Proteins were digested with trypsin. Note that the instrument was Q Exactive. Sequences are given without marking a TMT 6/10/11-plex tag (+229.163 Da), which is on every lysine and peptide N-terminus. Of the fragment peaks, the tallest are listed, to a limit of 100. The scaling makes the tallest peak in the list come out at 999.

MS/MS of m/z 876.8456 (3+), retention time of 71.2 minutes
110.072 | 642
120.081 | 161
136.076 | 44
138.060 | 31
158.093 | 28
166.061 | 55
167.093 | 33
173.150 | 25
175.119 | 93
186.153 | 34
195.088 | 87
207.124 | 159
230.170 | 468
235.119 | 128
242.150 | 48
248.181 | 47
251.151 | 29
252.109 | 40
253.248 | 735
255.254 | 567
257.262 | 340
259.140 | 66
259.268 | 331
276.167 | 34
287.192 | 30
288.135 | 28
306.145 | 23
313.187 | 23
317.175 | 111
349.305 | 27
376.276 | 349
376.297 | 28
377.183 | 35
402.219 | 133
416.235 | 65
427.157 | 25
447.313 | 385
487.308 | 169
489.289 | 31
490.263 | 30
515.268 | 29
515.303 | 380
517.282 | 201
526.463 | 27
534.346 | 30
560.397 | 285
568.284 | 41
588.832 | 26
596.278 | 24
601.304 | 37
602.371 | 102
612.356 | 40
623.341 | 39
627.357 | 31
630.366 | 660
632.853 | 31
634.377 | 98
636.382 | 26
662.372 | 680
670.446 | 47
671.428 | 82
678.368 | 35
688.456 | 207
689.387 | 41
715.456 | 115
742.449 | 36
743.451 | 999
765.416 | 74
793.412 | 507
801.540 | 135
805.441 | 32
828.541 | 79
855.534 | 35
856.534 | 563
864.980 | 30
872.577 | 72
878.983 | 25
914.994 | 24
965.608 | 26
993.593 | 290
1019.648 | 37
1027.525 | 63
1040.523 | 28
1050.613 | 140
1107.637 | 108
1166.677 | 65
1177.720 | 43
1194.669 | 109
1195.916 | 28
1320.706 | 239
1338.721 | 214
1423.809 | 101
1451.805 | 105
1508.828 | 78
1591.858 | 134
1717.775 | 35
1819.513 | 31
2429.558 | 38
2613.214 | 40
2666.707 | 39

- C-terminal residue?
  That is lysine (K).

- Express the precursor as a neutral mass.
  Applying (m/z − 1.00728) × 3 yields 2627.515 Da.

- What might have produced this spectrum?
  GETLLIHGGSSGIGTFAIQIAK
Estimated confidence: confident, 99%

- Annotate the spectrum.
  110.072 (immonium H); 120.081 (immonium F); 167.093 (internal HG-CO); 195.088 (internal HG); 230.170 (whole tag); 242.150 (internal IQ); 251.151 (internal IH); 252.109 (internal HGG); 287.192 (b1); 288.135 (internal GTF-H2O); 306.145 (internal GTF); 313.187 (internal AIQ); 376.276 (y1); 377.183 (internal GTFA); 416.235 (b2); 447.313 (y2); 489.289 (a3); 517.282 (b3); 560.397 (y3); 588.832 (b10-H2O 2+); 602.371 (a4); 612.356 (b4-H2O); 630.366 (b4); 670.446 (y4-H2O); 671.428 (y4-NH3); 688.456 (y4); 715.456 (a5); 743.451 (b5); 801.540 (y5); 805.441 (b15 2+); 828.541 (a6); 856.534 (b6); 872.577 (y6); 878.983 (b16 2+); 993.593 (b7); 1019.648 (y7); 1050.613 (b8); 1107.637 (b9); 1166.677 (a10); 1177.720 (y9); 1194.669 (b10); 1320.706 (b12-H2O); 1338.721 (b12); 1423.809 (a13); 1451.805 (b13); 1508.828 (b14); 1591.858 (b15-H2O)

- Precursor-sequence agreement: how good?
  Compared with the calculated m/z (876.8424), the error amounts to +3.7 ppm.